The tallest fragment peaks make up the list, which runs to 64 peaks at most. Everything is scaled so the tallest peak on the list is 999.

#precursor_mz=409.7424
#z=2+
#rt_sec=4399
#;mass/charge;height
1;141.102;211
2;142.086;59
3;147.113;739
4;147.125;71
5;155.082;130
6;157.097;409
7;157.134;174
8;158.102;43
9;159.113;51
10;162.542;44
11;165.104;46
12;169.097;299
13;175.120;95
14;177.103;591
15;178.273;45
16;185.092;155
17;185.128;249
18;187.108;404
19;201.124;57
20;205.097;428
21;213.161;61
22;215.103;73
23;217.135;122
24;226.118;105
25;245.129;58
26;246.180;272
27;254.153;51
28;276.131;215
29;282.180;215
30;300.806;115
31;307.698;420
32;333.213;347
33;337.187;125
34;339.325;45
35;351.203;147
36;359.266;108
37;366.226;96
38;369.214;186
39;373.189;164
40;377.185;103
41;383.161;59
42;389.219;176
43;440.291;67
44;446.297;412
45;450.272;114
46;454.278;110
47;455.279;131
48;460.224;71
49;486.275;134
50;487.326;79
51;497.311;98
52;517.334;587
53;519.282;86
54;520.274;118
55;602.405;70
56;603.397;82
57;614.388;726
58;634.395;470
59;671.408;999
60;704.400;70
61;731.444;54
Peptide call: FGPALSVK - confident
PTMs: none
Elemental formula: C39H63N9O10
Calculated mass: 817.4698 Da
Share of listed intensity explained: 66%
Bonds covered: 7 of 7
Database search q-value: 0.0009
Assigned peaks:
671.408  y7
147.113  y1
614.388  y6
177.103  a2
517.334  y5
205.097  b2
307.698  y6^2+
446.297  y4
187.108  internal SV
333.213  y3
169.097  internal PA
246.180  y2
185.128  internal AL
282.180  internal PAL
141.102  internal PA-CO
369.214  internal PALS
157.134  internal AL-CO
373.189  b4
486.275  b5
155.082  internal GP
226.118  internal GPA
201.124  internal LS
159.113  internal SV-CO

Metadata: Source species: Rattus norvegicus. Recorded for this sample: strain: Sprague-Dawley; material: liver; treatment: none (standard diet alone); dose: 0 mg/kg body weight; medium: standard diet; time: 12 weeks. Proteolysis was carried out with trypsin. Which instrument and fragmentation? Q Exactive and HCD.